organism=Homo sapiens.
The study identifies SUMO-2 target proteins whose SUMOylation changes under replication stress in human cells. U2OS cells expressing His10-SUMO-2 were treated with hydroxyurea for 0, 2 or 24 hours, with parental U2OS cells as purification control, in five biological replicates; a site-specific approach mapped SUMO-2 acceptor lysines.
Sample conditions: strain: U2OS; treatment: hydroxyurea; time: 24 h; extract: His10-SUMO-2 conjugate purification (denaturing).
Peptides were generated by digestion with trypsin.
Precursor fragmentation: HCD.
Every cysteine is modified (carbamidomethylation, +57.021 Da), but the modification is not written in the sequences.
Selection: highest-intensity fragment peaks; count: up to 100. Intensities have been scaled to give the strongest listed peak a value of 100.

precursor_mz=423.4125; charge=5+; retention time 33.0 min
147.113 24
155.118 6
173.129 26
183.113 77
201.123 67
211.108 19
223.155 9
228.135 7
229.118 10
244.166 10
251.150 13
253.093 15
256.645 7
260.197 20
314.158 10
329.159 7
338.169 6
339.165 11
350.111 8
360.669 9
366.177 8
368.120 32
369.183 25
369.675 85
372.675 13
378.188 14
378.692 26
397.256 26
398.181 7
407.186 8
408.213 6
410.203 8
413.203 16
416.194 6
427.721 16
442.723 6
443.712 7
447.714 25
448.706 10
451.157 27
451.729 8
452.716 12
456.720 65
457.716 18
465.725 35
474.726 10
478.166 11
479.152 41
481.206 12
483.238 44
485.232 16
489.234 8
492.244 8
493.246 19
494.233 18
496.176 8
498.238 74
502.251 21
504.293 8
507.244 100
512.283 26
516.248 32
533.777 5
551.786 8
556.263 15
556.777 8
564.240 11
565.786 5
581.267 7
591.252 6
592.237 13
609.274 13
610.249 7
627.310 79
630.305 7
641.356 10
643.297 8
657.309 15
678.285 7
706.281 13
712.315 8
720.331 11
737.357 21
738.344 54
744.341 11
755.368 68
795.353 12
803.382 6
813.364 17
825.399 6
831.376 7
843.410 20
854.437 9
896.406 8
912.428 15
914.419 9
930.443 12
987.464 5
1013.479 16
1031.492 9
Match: VTFRHDSSTVEVQDDHIK, probability 99%
Mods: none; Elemental formula: C90H141N27O32; Cleavages seen: 15 of 17; Species: Homo sapiens; Precursor neutral mass: 2112.026 Da
Fragment ions:
y1	147.113
a2	173.129
b2-H2O	183.113
b2	201.123
int(VE-H2O)	211.108
int(HI-CO)	223.155
int(VQ)	228.135
int(VE)	229.118
int(HI)	251.150
int(HD)	253.093
y4²⁺	256.645
y2	260.197
y5²⁺	314.158
int(DHI)	366.177
int(DDH)	368.120
y6-H2O²⁺	369.183
y6-NH3²⁺	369.675
y6²⁺	378.188
b6²⁺	378.692
y3	397.256
b7-H2O²⁺	413.203
y7²⁺	427.721
b8-H2O²⁺	456.720
b8²⁺	465.725
int(DDHI)	481.206
y8-H2O²⁺	483.238
y8²⁺	492.244
int(QDDH)	496.176
b4	504.293
b9-H2O²⁺	507.244
y4	512.283
b9²⁺	516.248
int(FRHD)	556.263
b10-H2O²⁺	556.777
b10²⁺	565.786
y5	627.310
b11²⁺	630.305
b5	641.356
y6-H2O	737.357
y6-NH3	738.344
y6	755.368
b7-H2O	825.399
b7	843.410
y7	854.437
b8-H2O	912.428
b8	930.443
b9-H2O	1013.479
b9	1031.492